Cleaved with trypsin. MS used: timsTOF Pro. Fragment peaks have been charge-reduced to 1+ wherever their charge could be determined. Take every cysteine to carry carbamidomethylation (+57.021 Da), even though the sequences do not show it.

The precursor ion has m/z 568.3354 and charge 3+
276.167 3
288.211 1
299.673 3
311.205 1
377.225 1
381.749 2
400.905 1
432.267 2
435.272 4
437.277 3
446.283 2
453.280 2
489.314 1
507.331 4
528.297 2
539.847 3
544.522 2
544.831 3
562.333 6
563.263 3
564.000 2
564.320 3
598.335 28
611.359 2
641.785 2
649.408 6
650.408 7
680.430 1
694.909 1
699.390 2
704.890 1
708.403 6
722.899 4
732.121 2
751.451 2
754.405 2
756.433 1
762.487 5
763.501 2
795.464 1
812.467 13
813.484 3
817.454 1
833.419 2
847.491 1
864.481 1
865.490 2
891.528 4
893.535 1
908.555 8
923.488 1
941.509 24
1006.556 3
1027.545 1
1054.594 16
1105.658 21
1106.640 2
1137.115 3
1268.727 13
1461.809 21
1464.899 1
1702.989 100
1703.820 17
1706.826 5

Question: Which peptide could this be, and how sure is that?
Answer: IKPNPVLEK[+86.0368]YFLR (prob. 90%)

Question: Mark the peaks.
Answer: prec at 1702.99, y4 at 598.34, y6 at 941.51, y11 at 1461.81, b9 at 1105.66, y7 at 1054.59, b10 at 1268.73, y5 at 812.47, b6 at 649.41, b11++ at 708.40, prec-H2O+++ at 562.33, b7 at 762.49, y3 at 435.27, y11-NH3++ at 722.90, b8 at 891.53, y4++ at 299.67, b7++ at 381.75, b11-H2O++ at 699.39, b4 at 453.28, b12-NH3++ at 756.43, y12++ at 795.46, y6-H2O at 923.49

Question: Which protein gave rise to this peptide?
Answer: Ceramide synthase 4 (Cers4, Q9D6J1), residues 78 to 90.

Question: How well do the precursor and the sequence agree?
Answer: A theoretical m/z of 568.3345 puts the error at +1.5 ppm.

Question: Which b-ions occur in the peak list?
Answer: b4, b6, b7, b8, b9, b10 and b11.

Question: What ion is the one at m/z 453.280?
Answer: m/z: 453.280 | Ion: b4 | Description: the first 4 residues (IKPN), charge 1+